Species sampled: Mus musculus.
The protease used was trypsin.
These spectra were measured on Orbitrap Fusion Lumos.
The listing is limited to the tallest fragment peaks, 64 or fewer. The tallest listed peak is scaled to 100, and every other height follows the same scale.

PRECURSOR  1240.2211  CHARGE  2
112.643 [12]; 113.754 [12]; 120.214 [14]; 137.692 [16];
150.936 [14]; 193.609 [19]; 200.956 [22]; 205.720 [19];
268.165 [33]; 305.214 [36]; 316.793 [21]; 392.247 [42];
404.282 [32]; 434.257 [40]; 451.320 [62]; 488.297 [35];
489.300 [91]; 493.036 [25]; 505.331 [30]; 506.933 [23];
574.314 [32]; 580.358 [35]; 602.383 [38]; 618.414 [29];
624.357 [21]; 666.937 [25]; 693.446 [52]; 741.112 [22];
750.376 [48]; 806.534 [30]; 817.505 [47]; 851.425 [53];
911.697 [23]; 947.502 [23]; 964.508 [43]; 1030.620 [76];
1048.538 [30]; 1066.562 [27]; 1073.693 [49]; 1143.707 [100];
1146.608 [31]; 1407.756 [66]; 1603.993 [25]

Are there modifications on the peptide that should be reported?
Yes, namely a TMTpro tag on the N-terminus and a TMTpro tag on K17.

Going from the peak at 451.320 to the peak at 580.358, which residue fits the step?
The gap equals 129.038 and corresponds to glutamate (E), which has a residue mass of 129.043.

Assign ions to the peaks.
int(PAV): 268.165
cleaved tag: 305.214
b1: 434.257
y1: 451.320
y2: 580.358
y3: 693.446
b4: 750.376
y4: 806.534
b5: 851.425
b6: 964.508
b7-NH3: 1048.538
y7: 1073.693
b8-H2O: 1146.608

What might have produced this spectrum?
(+304.21)-ENMATLTVLEPAVIIEK(+304.21)
Assignment confidence: 99%